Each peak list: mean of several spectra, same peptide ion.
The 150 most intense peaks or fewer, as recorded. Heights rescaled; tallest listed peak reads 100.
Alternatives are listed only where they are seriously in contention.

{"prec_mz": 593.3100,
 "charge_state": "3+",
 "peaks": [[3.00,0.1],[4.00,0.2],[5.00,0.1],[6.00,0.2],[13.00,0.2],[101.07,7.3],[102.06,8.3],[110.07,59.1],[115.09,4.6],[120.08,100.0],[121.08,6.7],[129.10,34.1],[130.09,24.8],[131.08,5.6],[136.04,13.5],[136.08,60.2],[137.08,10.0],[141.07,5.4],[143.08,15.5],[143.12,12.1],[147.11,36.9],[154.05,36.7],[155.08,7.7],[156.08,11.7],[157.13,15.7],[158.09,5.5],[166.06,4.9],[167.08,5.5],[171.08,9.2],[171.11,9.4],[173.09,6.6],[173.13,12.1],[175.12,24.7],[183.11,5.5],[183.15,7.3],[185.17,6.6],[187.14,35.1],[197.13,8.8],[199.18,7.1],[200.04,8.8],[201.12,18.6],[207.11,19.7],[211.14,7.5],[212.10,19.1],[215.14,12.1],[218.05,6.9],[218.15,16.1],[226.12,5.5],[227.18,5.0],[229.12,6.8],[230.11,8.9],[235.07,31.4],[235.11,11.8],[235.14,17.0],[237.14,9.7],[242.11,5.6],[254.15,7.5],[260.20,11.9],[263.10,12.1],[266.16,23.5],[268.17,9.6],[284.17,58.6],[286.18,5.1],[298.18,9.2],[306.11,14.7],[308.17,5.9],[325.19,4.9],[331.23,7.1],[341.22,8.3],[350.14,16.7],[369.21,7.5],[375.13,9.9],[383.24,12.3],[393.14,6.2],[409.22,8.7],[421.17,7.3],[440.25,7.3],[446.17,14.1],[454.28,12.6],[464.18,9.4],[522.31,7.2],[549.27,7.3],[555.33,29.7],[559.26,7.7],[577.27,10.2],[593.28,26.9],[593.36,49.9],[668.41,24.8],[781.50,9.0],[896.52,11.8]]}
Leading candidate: SM[Oxidation]ASALASFDILTAVHK
Probability correct: 0.99
Modifications: oxidation on M2
Explained intensity: 64%
Cleavages seen: 13 of 16
Taxon: Escherichia coli
Residues whose order the peaks leave open: S1-M2, A7-F9
Matched peaks: y1+ 147.11 | y2+ 284.17 | y3+ 383.24 | y4+ 454.28 | y5+ 555.33 | y6+ 668.41 | y7+ 781.50 | y8+ 896.52 | b2+ 235.07 | b3+ 306.11 | b4+ 393.14 | b5+ 464.18 | b6+ 577.27 | y1-H2O+ 129.10 | y1-NH3+ 130.09 | y2-H2O+ 266.16 | y8-NH3++ 440.25 | b2-CH4SO+ 171.08 | b3-CH4SO+ 242.11 | b4-H2O+ 375.13 | b5-H2O+ 446.17 | b6-H2O+ 559.26 | a6+ 549.27 | internal AV-CO 143.12 | internal TA-H2O 155.08 | internal AV 171.11 | internal TA 173.09 | internal LT-CO 187.14 | internal LT-H2O 197.13 | internal IL-CO 199.18 | internal DI-CO 201.12 | internal SF-CO 207.11 | internal ASA-H2O 212.10 | internal LT 215.14 | internal IL 227.18 | internal DI 229.12 | internal ASA 230.11 | internal SF 235.11 | internal VH 237.14 | internal FD 263.10 | internal LTA-H2O 268.17 | internal LTA 286.18 | internal AVH 308.17 | internal SFD 350.14 | internal TAVH 409.22 | internal ASFD 421.17 | imm H 110.07 | imm F 120.08 | imm F isotope 121.08

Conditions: The sample originates from Escherichia coli. The fragmentation method was HCD.